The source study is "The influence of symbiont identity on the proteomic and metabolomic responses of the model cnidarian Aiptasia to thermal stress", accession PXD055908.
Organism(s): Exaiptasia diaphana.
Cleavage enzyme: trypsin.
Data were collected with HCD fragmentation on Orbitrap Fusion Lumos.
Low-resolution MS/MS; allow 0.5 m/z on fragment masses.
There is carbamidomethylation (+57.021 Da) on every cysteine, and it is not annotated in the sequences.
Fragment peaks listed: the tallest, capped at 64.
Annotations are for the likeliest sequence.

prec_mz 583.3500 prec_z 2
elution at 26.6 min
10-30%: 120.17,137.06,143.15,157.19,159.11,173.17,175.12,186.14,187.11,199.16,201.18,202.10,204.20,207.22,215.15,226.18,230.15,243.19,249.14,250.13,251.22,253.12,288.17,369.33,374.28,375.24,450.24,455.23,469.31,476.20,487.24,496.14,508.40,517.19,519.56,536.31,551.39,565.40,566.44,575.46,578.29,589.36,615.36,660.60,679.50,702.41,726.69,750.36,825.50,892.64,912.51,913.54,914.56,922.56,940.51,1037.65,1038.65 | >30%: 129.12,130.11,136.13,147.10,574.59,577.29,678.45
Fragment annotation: 147.10 = y1, 204.20 = y2, 374.28 = y4, 487.24 = y5, 940.51 = y9, 1037.65 = y10, 519.56 = y10^2+, 226.18 = b2, 469.31 = b4, 129.12 = y1-18, 186.14 = y2-18, 187.11 = y2-17, 922.56 = y9-18, 574.59 = prec-18^2+, 1038.65 = y10 iso1
Proposed peptide: KPENPLIGIGK [99%]
Modifications: none; Formula: C53H92N14O15; Calculated mass: 1164.6867 Da; Backbone bonds with an ion: 7 of 10; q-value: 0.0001; Observed mass: 1164.685 Da; Stretches of unproven order: E3-N4, P5-L6, G8-I9